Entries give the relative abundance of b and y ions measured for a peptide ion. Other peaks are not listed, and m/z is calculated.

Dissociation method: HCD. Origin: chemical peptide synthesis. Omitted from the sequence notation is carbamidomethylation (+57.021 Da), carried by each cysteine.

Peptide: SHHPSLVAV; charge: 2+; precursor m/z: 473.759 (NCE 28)
118.086[47] (y1)
189.123[100] (y2)
225.098[13] (b2)
273.625[10] (b5(2+))
288.192[4] (y3)
330.167[38] (b6(2+))
362.157[69] (b3)
379.701[82] (b7(2+))
401.276[1] (y4)
415.219[49] (b8(2+))
459.210[1] (b4)
488.308[1] (y5)
546.242[19] (b5)
585.361[2] (y6)
659.326[96] (b6)
722.420[2] (y7)
758.394[97] (b7)
829.432[43] (b8)

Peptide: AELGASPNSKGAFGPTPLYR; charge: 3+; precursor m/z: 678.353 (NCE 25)
175.119[1] (y1)
201.087[50] (b2)
274.663[1] (y4(2+))
314.171[14] (b3)
325.187[2] (y5(2+))
338.182[1] (y2)
371.193[7] (b4)
373.713[15] (y6(2+))
402.224[5] (y7(2+))
442.230[11] (b5)
475.758[5] (y8(2+))
506.757[2] (b11(2+))
529.262[8] (b6)
542.275[3] (b12(2+))
548.319[14] (y4)
603.835[1] (y11(2+))
615.809[2] (b13(2+))
644.320[5] (b14(2+))
647.351[2] (y12(2+))
649.367[3] (y5)
704.373[2] (y13(2+))
740.357[1] (b8)
743.370[1] (b16(2+))
746.420[26] (y6)
752.899[66] (y14(2+))
796.415[60] (y15(2+))
803.441[26] (y7)
831.934[24] (y16(2+))
860.444[100] (y17(2+))
916.986[57] (y18(2+))
950.509[10] (y8)
981.508[1] (y19(2+))
1012.506[1] (b11)
1021.547[1] (y9)
1078.568[6] (y10)
1083.543[9] (b12)
1206.663[1] (y11)
1230.611[3] (b13)
1287.633[3] (b14)

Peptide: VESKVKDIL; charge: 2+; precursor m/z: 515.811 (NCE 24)
132.102[16] (y1)
229.118[99] (b2)
245.186[15] (y2)
316.150[9] (b3)
336.208[2] (b6(2+))
360.213[3] (y3)
393.721[7] (b7(2+))
401.755[89] (y7(2+))
444.245[6] (b4)
450.263[100] (b8(2+))
466.277[38] (y8(2+))
488.308[13] (y4)
543.314[12] (b5)
587.376[19] (y5)
671.409[56] (b6)
715.471[9] (y6)
786.436[18] (b7)
802.503[92] (y7)
899.520[17] (b8)
931.546[12] (y8)

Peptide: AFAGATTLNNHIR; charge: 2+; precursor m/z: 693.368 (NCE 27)
175.119[16] (y1)
219.113[46] (b2)
288.203[14] (y2)
290.150[17] (b3)
347.171[19] (b4)
383.720[1] (y6(2+))
418.208[21] (b5)
425.262[10] (y3)
434.243[4] (y7(2+))
484.767[15] (y8(2+))
519.256[8] (b6)
520.286[11] (y9(2+))
539.305[14] (y4)
548.797[50] (y10(2+))
584.315[100] (y11(2+))
620.304[3] (b7)
653.348[41] (y5)
657.849[19] (y12(2+))
733.388[3] (b8)
766.432[34] (y6)
847.431[2] (b9)
867.480[55] (y7)
961.474[1] (b10)
968.527[83] (y8)
1039.564[22] (y9)
1096.586[49] (y10)
1098.533[6] (b11)
1167.623[42] (y11)
1211.617[5] (b12)

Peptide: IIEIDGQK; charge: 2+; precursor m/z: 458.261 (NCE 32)
147.113[9] (y1)
227.175[25] (b2)
275.171[5] (y2)
332.193[37] (y3)
345.177[1] (y6(2+))
356.218[5] (b3)
401.719[2] (y7(2+))
447.220[25] (y4)
560.304[27] (y5)
689.346[100] (y6)
802.430[34] (y7)

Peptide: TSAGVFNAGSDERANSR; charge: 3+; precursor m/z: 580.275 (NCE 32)
175.119[3] (y1)
189.087[14] (b2)
260.124[1] (b3)
262.151[1] (y2)
302.170[2] (y5(2+))
317.146[8] (b4)
366.691[18] (y6(2+))
376.194[1] (y3)
416.214[3] (b5)
424.204[1] (y7(2+))
447.231[2] (y4)
467.720[1] (y8(2+))
496.231[10] (y9(2+))
531.750[12] (y10(2+))
563.282[1] (b6)
588.771[30] (y11(2+))
603.332[2] (y5)
662.305[100] (y12(2+))
711.840[16] (y13(2+))
732.375[6] (y6)
739.337[1] (b15(2+))
740.350[65] (y14(2+))
775.869[65] (y15(2+))
805.384[1] (b9)
819.385[13] (y16(2+))
991.455[1] (y9)

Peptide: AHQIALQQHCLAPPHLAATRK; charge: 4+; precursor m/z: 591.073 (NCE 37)
147.113[36] (y1)
209.103[100] (b2)
337.162[46] (b3)
398.743[12] (y7(2+))
447.269[14] (y8(2+))
450.246[13] (b4)
475.299[19] (y4)
495.796[54] (y9(2+))
521.283[16] (b5)
531.314[25] (y10(2+))
546.336[58] (y5)
594.291[25] (b10(2+))
650.833[47] (b11(2+))
659.420[55] (y6)
686.351[53] (b12(2+))
796.479[21] (y7)
893.532[27] (y8)
990.584[29] (y9)

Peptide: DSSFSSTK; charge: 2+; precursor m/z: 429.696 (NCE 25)
147.113[100] (y1)
203.066[30] (b2)
248.160[4] (y2)
285.150[3] (y5(2+))
290.098[2] (b3)
328.666[2] (y6(2+))
335.193[8] (y3)
372.182[4] (y7(2+))
422.225[40] (y4)
569.293[49] (y5)
656.325[93] (y6)
743.357[5] (y7)

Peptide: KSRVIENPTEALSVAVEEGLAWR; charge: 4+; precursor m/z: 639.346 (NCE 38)
175.119[85] (y1)
361.198[36] (y2)
372.235[4] (b3)
414.240[14] (b7(2+))
432.235[45] (y3)
462.767[9] (b8(2+))
475.928[3] (b13(3+))
513.291[20] (b9(2+))
545.319[23] (y4)
577.812[40] (b10(2+))
584.388[7] (b5)
602.341[100] (y5)
613.330[77] (b11(2+))
669.872[13] (b12(2+))
713.388[32] (b13(2+))
731.383[64] (y6)
827.473[43] (b7)
860.426[68] (y7)
959.495[28] (y8)
1030.532[16] (y9)
1154.616[7] (b10)

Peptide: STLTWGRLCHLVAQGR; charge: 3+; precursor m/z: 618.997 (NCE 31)
175.119[4] (y1)
189.087[16] (b2)
232.140[1] (y2)
302.171[3] (b3)
360.199[2] (y3)
390.727[6] (y7(2+))
403.219[6] (b4)
431.236[17] (y4)
470.743[1] (y8(2+))
530.305[37] (y5)
538.271[2] (b9(2+))
605.335[3] (y10(2+))
606.801[17] (b10(2+))
633.846[33] (y11(2+))
643.389[18] (y6)
663.343[10] (b11(2+))
712.877[4] (b12(2+))
726.886[72] (y12(2+))
777.410[100] (y13(2+))
780.448[4] (y7)
833.952[57] (y14(2+))
884.475[3] (y15(2+))
915.505[1] (b8)
1053.562[1] (y9)
1075.535[9] (b9)
1212.594[3] (b10)

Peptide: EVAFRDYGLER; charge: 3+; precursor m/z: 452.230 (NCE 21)
175.119[2] (y1)
209.126[2] (y3(2+))
229.118[3] (b2)
237.637[2] (y4(2+))
300.155[1] (b3)
304.162[10] (y2)
319.169[2] (y5(2+))
376.682[1] (y6(2+))
417.246[7] (y3)
454.733[29] (y7(2+))
474.267[31] (y4)
528.267[46] (y8(2+))
563.786[100] (y9(2+))
613.320[3] (y10(2+))
637.330[4] (y5)
752.357[2] (y6)
881.415[1] (b7)

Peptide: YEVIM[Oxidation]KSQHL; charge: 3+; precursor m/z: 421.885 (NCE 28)
132.102[34] (y1)
269.161[100] (y2)
293.113[80] (b2)
380.195[84] (y6(2+))
392.182[17] (b3)
397.219[11] (y3)
436.737[57] (y7(2+))
484.251[81] (y4)
486.271[28] (y8(2+))
550.792[15] (y9(2+))
612.346[82] (y5)
759.382[95] (y6)
872.466[28] (y7)

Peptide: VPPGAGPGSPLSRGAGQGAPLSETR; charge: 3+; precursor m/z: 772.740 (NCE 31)
175.119[3] (y1)
197.128[20] (b2)
276.167[7] (y2)
294.181[1] (b3)
351.203[1] (b4)
351.693[1] (y6(2+))
422.240[4] (b5)
479.261[2] (b6)
492.241[1] (y4)
702.378[4] (y6)
772.402[5] (b18(2+))
773.415[28] (y7)
798.926[5] (y16(2+))
830.437[2] (y8)
842.442[2] (y17(2+))
870.953[1] (y18(2+))
919.479[11] (y19(2+))
947.990[15] (y20(2+))
983.509[5] (y21(2+))
1012.019[11] (y22(2+))
1015.517[1] (y10)
1060.546[100] (y23(2+))
1109.072[2] (y24(2+))